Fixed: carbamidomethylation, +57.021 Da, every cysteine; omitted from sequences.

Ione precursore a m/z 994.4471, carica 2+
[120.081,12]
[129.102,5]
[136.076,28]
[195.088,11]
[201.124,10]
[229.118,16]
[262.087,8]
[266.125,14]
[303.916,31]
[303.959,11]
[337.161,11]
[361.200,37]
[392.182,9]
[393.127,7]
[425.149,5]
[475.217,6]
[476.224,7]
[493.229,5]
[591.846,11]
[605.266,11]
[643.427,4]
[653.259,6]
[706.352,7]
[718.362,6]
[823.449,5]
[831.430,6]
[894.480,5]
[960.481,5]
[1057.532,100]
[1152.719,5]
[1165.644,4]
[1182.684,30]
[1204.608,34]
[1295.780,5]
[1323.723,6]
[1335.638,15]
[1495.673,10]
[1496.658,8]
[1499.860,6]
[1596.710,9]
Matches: {"DLYTCMFPELIEDWR": 0.99}
Modifications: only the fixed ones; Monoisotopic mass: 1986.8856 Da; Matched intensity: 66%; Cleavages seen: 12 of 14; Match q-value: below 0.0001; Organism: Mus musculus; Precursor neutral mass: 1986.880 Da; Residues whose order the peaks leave open: D1-L2, W14-R15
Peak annotations: 120.081 is imm. F | 136.076 is imm. Y | 201.124 is a2 | 229.118 is b2 | 262.087 is int TC | 361.200 is y2 | 392.182 is b3 | 393.127 is int TCM | 425.149 is int YTC | 475.217 is b4-H2O | 476.224 is y3 | 493.229 is b4 | 605.266 is y4 | 653.259 is b5 | 718.362 is y5 | 831.430 is y6 | 960.481 is y7 | 1057.532 is y8 | 1204.608 is y9 | 1335.638 is y10 | 1495.673 is y11 | 1596.710 is y12

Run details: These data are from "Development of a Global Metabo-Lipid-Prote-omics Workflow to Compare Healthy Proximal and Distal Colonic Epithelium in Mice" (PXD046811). Species: Mus musculus. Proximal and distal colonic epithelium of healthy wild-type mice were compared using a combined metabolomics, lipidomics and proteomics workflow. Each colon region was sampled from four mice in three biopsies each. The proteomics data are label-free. Recorded for this sample: genotype: wild type; health: healthy. The peptides come from proteins digested with trypsin. Which instrument and fragmentation? Q Exactive HF-X and HCD.